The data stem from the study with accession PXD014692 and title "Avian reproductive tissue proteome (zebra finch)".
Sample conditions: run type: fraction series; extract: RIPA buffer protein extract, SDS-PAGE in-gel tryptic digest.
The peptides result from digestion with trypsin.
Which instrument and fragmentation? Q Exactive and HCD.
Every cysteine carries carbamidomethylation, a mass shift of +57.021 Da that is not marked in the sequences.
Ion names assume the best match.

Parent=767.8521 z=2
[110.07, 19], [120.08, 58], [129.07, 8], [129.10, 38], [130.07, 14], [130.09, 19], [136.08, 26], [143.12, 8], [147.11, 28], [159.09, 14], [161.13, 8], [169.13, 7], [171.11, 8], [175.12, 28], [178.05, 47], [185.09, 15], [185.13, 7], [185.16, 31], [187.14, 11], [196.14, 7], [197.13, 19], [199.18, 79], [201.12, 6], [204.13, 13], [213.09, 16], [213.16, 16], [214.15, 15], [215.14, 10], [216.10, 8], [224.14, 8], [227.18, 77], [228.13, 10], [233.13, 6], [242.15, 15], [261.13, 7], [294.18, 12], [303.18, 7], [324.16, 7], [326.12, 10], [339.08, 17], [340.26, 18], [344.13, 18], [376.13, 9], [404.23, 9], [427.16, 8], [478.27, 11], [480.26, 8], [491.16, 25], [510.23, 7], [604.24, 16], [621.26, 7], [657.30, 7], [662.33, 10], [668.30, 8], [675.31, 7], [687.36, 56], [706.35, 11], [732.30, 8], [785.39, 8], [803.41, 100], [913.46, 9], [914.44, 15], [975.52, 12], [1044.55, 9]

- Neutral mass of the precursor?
  From (m/z − 1.00728) × 2 we get 1533.690 Da.

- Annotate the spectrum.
  120.08 → immonium F
129.10 → y1-H2O+
130.09 → y1-NH3+
147.11 → y1+
159.09 → immonium W
185.09 → a2+
213.09 → b2+
294.18 → y2+
324.16 → internal-PPE
326.12 → b3-H2O+
344.13 → b3+
376.13 → internal-PMM(ox)
427.16 → b4-CH4SO+
480.26 → y3+
491.16 → b4+
510.23 → internal-PPEW
604.24 → b5+
657.30 → internal-PPEWF
668.30 → b6-CH4SO+
706.35 → y5+
732.30 → b6+
785.39 → y6-H2O+
803.41 → y6+
913.46 → y7-H2O+
914.44 → y7-NH3+
1044.55 → y8+

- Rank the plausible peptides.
  DPMM(ox)LQPPEWFK (confidence 90%)